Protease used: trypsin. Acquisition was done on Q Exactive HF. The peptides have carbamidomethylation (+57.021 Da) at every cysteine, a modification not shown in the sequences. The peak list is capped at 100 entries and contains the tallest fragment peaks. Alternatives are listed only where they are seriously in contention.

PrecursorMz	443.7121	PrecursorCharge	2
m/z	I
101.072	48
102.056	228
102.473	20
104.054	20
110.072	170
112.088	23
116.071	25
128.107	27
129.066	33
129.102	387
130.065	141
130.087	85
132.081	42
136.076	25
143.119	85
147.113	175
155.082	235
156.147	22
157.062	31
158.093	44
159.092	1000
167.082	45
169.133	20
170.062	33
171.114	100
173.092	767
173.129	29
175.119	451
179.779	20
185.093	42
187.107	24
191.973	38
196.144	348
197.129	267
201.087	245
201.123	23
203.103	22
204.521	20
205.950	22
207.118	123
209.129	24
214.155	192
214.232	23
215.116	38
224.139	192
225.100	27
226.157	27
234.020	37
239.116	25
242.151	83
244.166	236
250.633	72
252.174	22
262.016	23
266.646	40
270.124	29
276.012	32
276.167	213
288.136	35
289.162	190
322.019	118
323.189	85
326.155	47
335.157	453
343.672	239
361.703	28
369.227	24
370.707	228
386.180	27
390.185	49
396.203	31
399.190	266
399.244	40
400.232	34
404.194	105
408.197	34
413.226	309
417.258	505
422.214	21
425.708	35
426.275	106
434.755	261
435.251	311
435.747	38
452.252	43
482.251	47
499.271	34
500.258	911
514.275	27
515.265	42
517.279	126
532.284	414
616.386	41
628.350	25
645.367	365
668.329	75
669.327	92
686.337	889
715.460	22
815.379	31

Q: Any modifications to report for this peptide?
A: None to report.

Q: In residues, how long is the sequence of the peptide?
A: Length: 7 residues.

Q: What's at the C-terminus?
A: Arginine (R)

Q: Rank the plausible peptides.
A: AEWSHTR
P(correct): 0.99
Alternative assignments: none

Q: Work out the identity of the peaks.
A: {"175.12": "y1", "276.17": "y2", "413.23": "y3", "500.26": "y4", "250.63": "y4 2+", "686.34": "y5", "343.67": "y5 2+", "815.38": "y6", "408.20": "y6 2+", "201.09": "b2", "158.09": "y1-NH3", "396.20": "y3-NH3", "482.25": "y4-H2O", "668.33": "y5-H2O", "335.16": "y5-NH3 2+", "399.19": "y6-H2O 2+", "173.09": "a2", "225.10": "internal SH", "239.12": "internal HT", "102.06": "Imm-E", "110.07": "Imm-H", "112.09": "Imm-R-NH3", "159.09": "Imm-W"}

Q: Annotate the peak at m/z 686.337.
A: That peak, m/z 686.337, is y5: the last 5 residues (WSHTR), charge 1+.

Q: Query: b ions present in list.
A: b2.